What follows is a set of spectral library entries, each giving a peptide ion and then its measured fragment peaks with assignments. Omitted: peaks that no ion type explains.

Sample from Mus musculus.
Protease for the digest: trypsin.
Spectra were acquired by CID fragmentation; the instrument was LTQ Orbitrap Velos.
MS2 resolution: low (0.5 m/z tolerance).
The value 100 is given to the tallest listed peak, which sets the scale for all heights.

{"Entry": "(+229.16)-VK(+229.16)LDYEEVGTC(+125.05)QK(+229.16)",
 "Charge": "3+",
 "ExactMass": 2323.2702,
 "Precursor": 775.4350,
 "ms2": [[376.27, 11, "y1"], [457.64, 83, "b4²⁺"], [504.25, 12, "y2"], [603.98, 26, "b6²⁺"], [668.56, 100, "b7²⁺"], [718.21, 66, "b8²⁺"], [732.43, 20, "y3"], [746.57, 35, "b9²⁺"], [754.43, 35, "y10-H2O²⁺"], [769.83, 18, "parent-H2O³⁺"], [797.20, 12, "b10²⁺"], [833.45, 21, "y4"], [834.47, 11, "y4 iso1"], [872.54, 8, "y5-H2O"], [890.37, 47, "y5"], [891.43, 27, "y5 iso1"], [989.54, 13, "y6"], [990.47, 8, "y6 iso1"], [1410.74, 25, "y9"], [1411.59, 21, "y9 iso1"]]}
Posterior probability: 99%

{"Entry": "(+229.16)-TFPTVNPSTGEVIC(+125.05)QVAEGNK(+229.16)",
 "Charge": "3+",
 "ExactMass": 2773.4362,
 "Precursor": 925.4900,
 "ms2": [[376.30, 11, "y1"], [473.40, 5, "y2-NH3"], [478.25, 9, "b2"], [490.28, 10, "y2"], [530.38, 8, "y3-NH3"], [547.30, 24, "y3"], [659.36, 9, "y4-NH3"], [676.44, 16, "b4 or y4"], [730.38, 16, "b12²⁺ or y5-NH3"], [747.43, 27, "y5"], [748.46, 6, "y5 iso1"], [775.47, 24, "b5"], [776.47, 11, "b5 iso1"], [889.45, 19, "b6"], [890.51, 12, "b6 iso1"], [1005.58, 5, "b16-H2O²⁺"], [1014.76, 100, "b16²⁺"], [1050.32, 41, "y17²⁺ or b17²⁺"], [1105.68, 4, "b18-H2O²⁺"], [1114.80, 23, "b18²⁺"], [1185.64, 4, "y8-NH3"], [1200.55, 17, "b20²⁺"], [1202.57, 7, "y8"], [1360.70, 6, "b11"], [1459.70, 4, "b12"], [1572.81, 4, "b13"]]}
Posterior probability: 99%

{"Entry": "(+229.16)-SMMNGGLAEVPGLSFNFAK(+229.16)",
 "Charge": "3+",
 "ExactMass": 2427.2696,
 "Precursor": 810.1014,
 "ms2": [[376.24, 31, "y1"], [447.33, 13, "y2"], [560.99, 53, "b9²⁺"], [605.61, 100, "y9²⁺"], [610.52, 56, "b10²⁺"], [655.01, 10, "y10²⁺"], [708.47, 16, "y4"], [744.02, 21, "b13²⁺"], [755.31, 8, "y12²⁺"], [778.52, 13, "b14-H2O²⁺"], [787.65, 17, "b14²⁺"], [855.47, 18, "y5"], [856.40, 8, "y5 iso1"], [920.33, 25, "b7"], [921.44, 11, "b7 iso1"], [942.51, 25, "y6"], [943.48, 19, "y6 iso1"], [991.16, 17, "y17²⁺"], [991.98, 38, "b17²⁺"], [1027.43, 34, "b18²⁺"], [1120.44, 19, "b9"], [1121.42, 14, "b9 iso1"], [1209.56, 67, "y9"], [1210.59, 52, "y9 iso1"], [1219.51, 62, "b10"], [1220.51, 45, "b10 iso1"]]}
Posterior probability: 99%

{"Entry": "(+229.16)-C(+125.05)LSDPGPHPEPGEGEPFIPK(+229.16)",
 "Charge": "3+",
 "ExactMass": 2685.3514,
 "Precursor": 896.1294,
 "ms2": [[473.26, 7, "y2"], [474.30, 1, "y2 iso1"], [694.36, 4, "b10²⁺"], [763.43, 4, "y12²⁺"], [773.33, 54, "b4"], [774.35, 11, "b4 iso1"], [830.57, 8, "y5"], [831.63, 1, "y5 iso1"], [835.84, 3, "b13²⁺"], [870.32, 2, "b5"], [929.01, 5, "b15²⁺"], [948.59, 4, "y16-H2O²⁺"], [957.57, 100, "y16²⁺"], [1016.58, 3, "y7"], [1017.50, 1, "y7 iso1"], [1107.59, 5, "b18²⁺"], [1161.53, 4, "b8"], [1299.62, 4, "y10"], [1300.55, 2, "y10 iso1"], [1525.75, 3, "y12"]]}
Posterior probability: 99%